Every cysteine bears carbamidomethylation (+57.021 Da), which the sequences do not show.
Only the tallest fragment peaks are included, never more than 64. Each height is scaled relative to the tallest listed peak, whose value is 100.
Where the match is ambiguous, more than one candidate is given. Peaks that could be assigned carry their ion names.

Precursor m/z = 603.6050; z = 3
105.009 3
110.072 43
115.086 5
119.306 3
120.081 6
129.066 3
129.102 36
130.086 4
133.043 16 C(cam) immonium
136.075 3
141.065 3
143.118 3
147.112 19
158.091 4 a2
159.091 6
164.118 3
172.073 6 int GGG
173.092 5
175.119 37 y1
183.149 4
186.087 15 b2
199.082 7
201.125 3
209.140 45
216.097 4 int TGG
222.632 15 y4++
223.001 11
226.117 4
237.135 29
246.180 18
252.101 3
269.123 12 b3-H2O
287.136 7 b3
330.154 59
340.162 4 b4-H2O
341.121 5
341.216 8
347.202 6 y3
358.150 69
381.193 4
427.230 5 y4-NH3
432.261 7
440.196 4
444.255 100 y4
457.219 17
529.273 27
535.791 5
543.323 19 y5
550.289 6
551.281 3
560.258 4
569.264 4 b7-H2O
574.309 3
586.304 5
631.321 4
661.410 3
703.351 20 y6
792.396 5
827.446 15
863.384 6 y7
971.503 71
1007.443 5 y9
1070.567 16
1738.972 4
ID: ANTAAGTTGGGSCCVPTAR
Posterior probability: 99%
Chemical formula: C69H117N25O28S2
Calculated monoisotopic mass: 1807.7941 Da
Matched intensity: 32%
Backbone bonds with an ion: 9 of 18
Protein match: Inhibin beta C chain (INHBC, P55103)
Position in protein: 304-322
Measured neutral mass: 1807.793 Da
Order taken from the database: A1-N2, A4-G10, G11-S12, T17-A18

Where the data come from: organism=Homo sapiens. Experimental condition: material: liver tissue; method: LC-MS/MS, Q Exactive HF. The protease here was trypsin. Fragmented by HCD.